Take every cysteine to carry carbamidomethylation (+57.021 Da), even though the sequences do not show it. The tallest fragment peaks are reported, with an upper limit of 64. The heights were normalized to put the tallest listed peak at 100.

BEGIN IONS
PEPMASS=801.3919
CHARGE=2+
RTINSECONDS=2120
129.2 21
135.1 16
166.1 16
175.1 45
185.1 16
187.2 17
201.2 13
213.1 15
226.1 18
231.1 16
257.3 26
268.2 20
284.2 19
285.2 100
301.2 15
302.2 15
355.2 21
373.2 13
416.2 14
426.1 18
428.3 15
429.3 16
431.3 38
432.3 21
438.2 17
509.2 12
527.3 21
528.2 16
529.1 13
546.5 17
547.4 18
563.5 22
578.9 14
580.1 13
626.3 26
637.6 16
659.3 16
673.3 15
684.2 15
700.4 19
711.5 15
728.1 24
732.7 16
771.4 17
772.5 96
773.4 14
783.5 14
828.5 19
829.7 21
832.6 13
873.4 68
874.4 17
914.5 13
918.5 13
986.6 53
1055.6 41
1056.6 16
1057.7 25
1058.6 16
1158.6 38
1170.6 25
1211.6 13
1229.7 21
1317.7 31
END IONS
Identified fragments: 175.1 y(1), 226.1 b(3)-18, 355.2 b(4)-18, 373.2 b(4), 416.2 a(5), 431.3 y(4), 527.3 b(6)-18, 546.5 y(5), 711.5 b(8)-18, 772.5 y(7), 773.4 y(7)+i, 873.4 y(8), 874.4 y(8)+i, 986.6 y(9), 1057.7 y(10), 1058.6 y(10)+i, 1158.6 y(11), 1211.6 y(12)-18, 1229.7 y(12)
Possible peptides:
1) AATEATALTPEDAANR (prob. 0.99)
Mods: none
Elemental formula: C65H108N20O27
Matched intensity: 39%
Bonds covered: 9 of 15
Neutral mass: 1600.769 Da
Residues the ladder does not order: A1-E4, P10-E11, A13-N15

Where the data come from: The biological source of the sample is Mycolicibacterium smegmatis. Conditions of this sample: material: whole cells; medium: Middlebrook 7H9; time: mid-exponential phase (OD600 0.8); genotype: wild type. Protein cleavage by trypsin. Instrument of acquisition: Orbitrap Fusion. The fragment scans are low resolution (about ±0.5 m/z).